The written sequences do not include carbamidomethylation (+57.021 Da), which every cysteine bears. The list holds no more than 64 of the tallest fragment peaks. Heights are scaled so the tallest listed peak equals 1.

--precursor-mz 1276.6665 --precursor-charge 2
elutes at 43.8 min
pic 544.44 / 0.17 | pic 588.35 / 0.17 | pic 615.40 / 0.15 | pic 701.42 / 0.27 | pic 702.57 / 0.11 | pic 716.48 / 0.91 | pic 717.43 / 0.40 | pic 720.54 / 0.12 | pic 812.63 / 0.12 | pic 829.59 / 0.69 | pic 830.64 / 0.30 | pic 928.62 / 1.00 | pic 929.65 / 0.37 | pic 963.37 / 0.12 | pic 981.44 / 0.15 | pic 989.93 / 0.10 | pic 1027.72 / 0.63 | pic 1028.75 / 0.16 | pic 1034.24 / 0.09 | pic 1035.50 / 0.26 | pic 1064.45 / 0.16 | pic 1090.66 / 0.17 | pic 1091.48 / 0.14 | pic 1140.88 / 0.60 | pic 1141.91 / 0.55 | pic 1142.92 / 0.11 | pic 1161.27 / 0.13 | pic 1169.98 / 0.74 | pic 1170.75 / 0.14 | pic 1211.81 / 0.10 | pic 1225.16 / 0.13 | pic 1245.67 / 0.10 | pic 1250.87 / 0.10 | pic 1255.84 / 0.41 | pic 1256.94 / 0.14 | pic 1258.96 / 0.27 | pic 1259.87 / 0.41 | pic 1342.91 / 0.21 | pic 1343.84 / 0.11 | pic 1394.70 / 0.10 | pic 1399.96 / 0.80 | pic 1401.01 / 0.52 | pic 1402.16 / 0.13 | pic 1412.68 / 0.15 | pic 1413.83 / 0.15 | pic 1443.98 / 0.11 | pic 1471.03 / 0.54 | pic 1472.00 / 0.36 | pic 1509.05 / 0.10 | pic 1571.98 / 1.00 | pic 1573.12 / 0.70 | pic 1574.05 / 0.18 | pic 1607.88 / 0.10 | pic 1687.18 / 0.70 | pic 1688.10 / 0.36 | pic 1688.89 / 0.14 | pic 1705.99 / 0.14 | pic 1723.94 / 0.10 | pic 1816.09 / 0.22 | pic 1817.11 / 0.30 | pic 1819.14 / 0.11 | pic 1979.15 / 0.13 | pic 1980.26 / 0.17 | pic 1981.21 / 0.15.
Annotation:
y5+: 544.44
y6+: 615.40
y7+: 716.48
y8+: 829.59
y9+: 928.62
y10+: 1027.72
y11+: 1140.88
y12+: 1255.84
y13+: 1342.91
y14+: 1399.96
y15+: 1471.03
y16+: 1571.98
y17+: 1687.18
y18+: 1816.09
y19+: 1979.15
y21++: 1090.66
y23++: 1169.98
b9+: 981.44
b14+: 1412.68
b17+: 1723.94
y8-NH3+: 812.63
b9-H2O+: 963.37
b10-H2O+: 1064.45
b14-H2O+: 1394.70
y7+ isotope: 717.43
y8+ isotope: 830.64
y9+ isotope: 929.65
y10+ isotope: 1028.75
y12+ isotope: 1256.94
y13+ isotope: 1343.84
y14+ isotope: 1401.01
b14+ isotope: 1413.83
y15+ isotope: 1472.00
y16+ isotope: 1573.12
y17+ isotope: 1688.10
y18+ isotope: 1817.11
y19+ isotope: 1980.26
Sequence: ITGTSNYEDTAGSDIVVITAGIARK - near certain, 99%
Formula: C109H182N30O40
Theoretical neutral mass: 2551.3130 Da
Intensity explained: 76%
Measured neutral mass: 2551.318 Da
Residues whose order the peaks leave open: I1-T2, G3-T4, S5-N6, G21-K25

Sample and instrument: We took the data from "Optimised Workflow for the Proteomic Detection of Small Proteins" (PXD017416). The sample analysed here came from Bacillus subtilis subsp. subtilis str. 168. Experimental condition: strain: 168 trp+; material: cells (intracellular proteins); extract: Lys-C digest; method: LTQ Orbitrap Elite, CID. Acquired with CID fragmentation. MS2 resolution: low (0.5 m/z tolerance).